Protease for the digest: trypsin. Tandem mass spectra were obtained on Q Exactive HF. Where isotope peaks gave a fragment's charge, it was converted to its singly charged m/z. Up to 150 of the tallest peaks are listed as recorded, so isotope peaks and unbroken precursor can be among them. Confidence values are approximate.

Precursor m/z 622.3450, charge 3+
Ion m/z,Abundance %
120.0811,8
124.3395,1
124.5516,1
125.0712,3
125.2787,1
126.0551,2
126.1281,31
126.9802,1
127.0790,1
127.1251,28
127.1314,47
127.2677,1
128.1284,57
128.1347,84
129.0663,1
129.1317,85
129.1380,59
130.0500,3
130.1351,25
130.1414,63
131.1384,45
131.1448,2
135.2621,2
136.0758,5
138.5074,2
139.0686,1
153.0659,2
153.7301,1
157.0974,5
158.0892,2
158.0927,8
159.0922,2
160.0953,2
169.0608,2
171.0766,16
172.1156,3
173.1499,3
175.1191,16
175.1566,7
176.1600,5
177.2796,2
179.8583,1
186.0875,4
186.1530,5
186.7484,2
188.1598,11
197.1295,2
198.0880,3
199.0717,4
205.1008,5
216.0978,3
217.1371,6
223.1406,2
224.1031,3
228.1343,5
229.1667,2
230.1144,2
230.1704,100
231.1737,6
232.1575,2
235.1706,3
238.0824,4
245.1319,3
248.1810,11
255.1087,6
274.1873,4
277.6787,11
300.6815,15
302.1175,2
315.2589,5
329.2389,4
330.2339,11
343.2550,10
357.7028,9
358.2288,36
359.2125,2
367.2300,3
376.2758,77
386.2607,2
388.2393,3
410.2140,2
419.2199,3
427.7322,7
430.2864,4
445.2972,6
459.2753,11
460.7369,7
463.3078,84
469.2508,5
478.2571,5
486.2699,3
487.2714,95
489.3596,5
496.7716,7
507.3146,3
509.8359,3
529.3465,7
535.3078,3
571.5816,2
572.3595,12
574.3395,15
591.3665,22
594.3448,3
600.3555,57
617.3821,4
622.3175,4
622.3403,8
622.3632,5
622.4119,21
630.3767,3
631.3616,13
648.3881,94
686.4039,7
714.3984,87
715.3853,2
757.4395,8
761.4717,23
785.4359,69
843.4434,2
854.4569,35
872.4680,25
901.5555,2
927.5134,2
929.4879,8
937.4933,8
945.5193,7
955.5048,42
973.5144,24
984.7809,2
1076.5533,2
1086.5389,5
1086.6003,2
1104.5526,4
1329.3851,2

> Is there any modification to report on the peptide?
Yes. The peptide carries the following: a TMT 6/10/11-plex tag on the N-terminus, oxidation on M8 and a TMT 6/10/11-plex tag on K13.

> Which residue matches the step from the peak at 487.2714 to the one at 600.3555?
Subtraction gives 113.0841, which matches the residue mass of leucine or isoleucine (L/I) (113.0841).

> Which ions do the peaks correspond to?
reporter	126.1281
reporter	127.1251
reporter	127.1314
reporter	128.1284
reporter	128.1347
reporter	129.1317
reporter	129.1380
reporter	130.1351
reporter	130.1414
reporter	131.1384
reporter	131.1448
internal NA-CO	158.0927
internal NA	186.0875
internal QS-H2O	198.0880
internal QS	216.0978
internal LN	228.1343
whole tag	230.1704
whole tag M+1	231.1737
y2²⁺	232.1575
a1	330.2339
b1	358.2288
y1	376.2758
y2-H2O	445.2972
a2	459.2753
y2	463.3078
b2	487.2714
y7-NH3²⁺	496.7716
a3	572.3595
y3-NH3	574.3395
y3	591.3665
b3	600.3555
precursor³⁺	622.3403
y4-H2O	630.3767
y4-NH3	631.3616
y4	648.3881
a4	686.4039
b4	714.3984
a5	757.4395
y5	761.4717
b5	785.4359
a8	1076.5533
b8-H2O	1086.5389
b8	1104.5526

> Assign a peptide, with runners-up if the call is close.
[TMT6plex]-QELNAATM[Oxidation]LGQSK[TMT6plex]
Match probability: 99%

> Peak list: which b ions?
b1, b2, b3, b4, b5 and b8.

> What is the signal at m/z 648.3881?
The peak at m/z 648.3881 is y4: the last 4 residues (GQSK), charge 1+.

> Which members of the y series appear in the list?
y1, y2, y3, y4 and y5.

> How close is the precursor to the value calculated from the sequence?
Computed m/z 622.3449, giving +0.1 ppm error.